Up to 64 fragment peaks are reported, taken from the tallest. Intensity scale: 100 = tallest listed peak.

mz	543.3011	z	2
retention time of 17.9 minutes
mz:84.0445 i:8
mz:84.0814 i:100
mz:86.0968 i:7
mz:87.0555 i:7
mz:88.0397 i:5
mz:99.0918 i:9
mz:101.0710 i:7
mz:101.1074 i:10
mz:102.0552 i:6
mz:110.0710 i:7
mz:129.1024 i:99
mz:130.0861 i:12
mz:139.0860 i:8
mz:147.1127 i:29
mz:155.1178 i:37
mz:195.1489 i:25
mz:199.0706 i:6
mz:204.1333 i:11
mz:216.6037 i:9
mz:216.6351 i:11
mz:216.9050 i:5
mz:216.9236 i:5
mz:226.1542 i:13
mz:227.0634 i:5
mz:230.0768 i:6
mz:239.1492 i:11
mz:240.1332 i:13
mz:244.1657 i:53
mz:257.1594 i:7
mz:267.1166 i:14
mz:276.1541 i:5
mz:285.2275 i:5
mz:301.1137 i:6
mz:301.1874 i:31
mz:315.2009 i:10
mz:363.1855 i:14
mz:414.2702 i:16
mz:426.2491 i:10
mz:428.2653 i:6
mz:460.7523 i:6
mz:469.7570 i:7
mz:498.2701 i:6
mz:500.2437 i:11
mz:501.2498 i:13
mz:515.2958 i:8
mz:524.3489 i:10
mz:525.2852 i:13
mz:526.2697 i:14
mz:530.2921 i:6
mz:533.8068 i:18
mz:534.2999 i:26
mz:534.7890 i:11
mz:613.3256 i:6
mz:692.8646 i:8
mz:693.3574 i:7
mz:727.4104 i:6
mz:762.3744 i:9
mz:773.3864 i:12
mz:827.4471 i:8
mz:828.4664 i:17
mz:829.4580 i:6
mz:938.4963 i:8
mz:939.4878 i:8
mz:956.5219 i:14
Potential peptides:
  KEKHLSSEK	strong
PTMs: none | Matched intensity: 41% | Bond coverage: 4 of 8 | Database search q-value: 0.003 | Source protein: Biorientation of chromosomes in cell division protein 1-like 1 (Bod1l, E9Q6J5) | Position in protein: 821-829 | Order not shown by the fragments: K1-E2, K3-S6
Assigned peaks: 147.1127 = y1 +K | 276.1541 = y2 +E | 363.1855 = y3 +S | 828.4664 = y7 | 939.4878 = b8 | 129.1024 = y1-H2O | 130.0861 = y1-NH3 | 240.1332 = b2-H2O | 101.1074 = a1 | 534.2999 = p-H2O^2 | 534.7890 = p-NH3^2 | 84.0445 = imm. E-H2O | 84.0814 = imm. K-NH3 | 86.0968 = imm. L/I | 102.0552 = imm. E | 110.0710 = imm. H

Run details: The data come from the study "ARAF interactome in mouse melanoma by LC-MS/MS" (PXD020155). The biological source of the sample is Mus musculus. Enzymatic digestion was performed using trypsin. The instrument in this experiment was Q Exactive HF-X; ions were fragmented by HCD.